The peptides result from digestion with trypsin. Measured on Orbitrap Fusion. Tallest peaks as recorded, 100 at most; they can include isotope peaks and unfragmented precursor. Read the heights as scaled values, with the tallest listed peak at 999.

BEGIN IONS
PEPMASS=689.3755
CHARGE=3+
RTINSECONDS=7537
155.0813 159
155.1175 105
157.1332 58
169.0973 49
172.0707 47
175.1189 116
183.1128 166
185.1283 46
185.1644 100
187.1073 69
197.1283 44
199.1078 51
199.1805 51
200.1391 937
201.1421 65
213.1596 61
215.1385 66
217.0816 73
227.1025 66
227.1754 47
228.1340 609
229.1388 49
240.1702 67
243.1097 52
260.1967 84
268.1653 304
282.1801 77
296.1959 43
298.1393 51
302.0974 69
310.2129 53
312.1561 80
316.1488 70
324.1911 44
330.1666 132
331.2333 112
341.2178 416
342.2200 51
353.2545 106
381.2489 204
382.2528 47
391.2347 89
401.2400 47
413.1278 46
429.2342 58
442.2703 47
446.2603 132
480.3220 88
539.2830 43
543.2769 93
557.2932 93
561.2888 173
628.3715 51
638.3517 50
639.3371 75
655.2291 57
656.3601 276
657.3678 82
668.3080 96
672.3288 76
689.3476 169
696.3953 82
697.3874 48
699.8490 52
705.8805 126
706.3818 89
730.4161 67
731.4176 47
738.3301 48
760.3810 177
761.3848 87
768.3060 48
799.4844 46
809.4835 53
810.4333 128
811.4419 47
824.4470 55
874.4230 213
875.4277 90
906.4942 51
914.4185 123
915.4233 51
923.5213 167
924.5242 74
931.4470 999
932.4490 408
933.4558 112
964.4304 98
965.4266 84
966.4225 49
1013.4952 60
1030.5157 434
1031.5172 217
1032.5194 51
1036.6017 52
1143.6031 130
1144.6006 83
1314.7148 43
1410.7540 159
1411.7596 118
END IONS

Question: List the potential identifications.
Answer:
* NLITDVPGLLVGNAQDDALK (very strong, 99%)

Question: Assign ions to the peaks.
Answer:
  260.1967 y2
  331.2333 y3
  446.2603 y4
  561.2888 y5
  760.3810 y7
  874.4230 y8
  931.4470 y9
  1030.5157 y10
  1143.6031 y11
  1410.7540 y14
  705.8805 y14^2
  228.1340 b2
  341.2178 b3
  442.2703 b4
  557.2932 b5
  656.3601 b6
  810.4333 b8
  923.5213 b9
  1036.6017 b10
  429.2342 y4-NH3
  543.2769 y5-H2O
  914.4185 y9-NH3
  1013.4952 y10-NH3
  324.1911 b3-NH3
  539.2830 b5-H2O
  638.3517 b6-H2O
  639.3371 b6-NH3
  906.4942 b9-NH3
  200.1391 a2
  155.0813 PG internal
  157.1332 AL-CO internal
  172.0707 GN internal
  185.1283 AL internal
  185.1644 LV-CO internal
  197.1283 VP internal
  199.1805 LI-CO internal
  213.1596 LV internal
  215.1385 IT internal
  217.0816 TD internal
  227.1754 LI internal
  243.1097 GNA internal
  268.1653 PGL internal
  298.1393 TDV-H2O internal
  302.0974 DDA internal
  312.1561 DVP internal
  316.1488 TDV internal
  330.1666 ITD internal
  381.2489 PGLL internal
  201.1421 a2 iso1
  229.1388 b2 iso1
  342.2200 b3 iso1
  382.2528 PGLL internal iso1
  657.3678 b6 iso1
  706.3818 y14^2 iso1
  761.3848 y7 iso1
  811.4419 b8 iso1
  875.4277 y8 iso1
  915.4233 y9-NH3 iso1
  924.5242 b9 iso1
  932.4490 y9 iso1
  933.4558 y9 iso2
  1031.5172 y10 iso1
  1032.5194 y10 iso2
  1144.6006 y11 iso1
  1411.7596 y14 iso1

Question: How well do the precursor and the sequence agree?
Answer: The theoretical value, m/z 689.3758, yields a relative error of -0.4 ppm.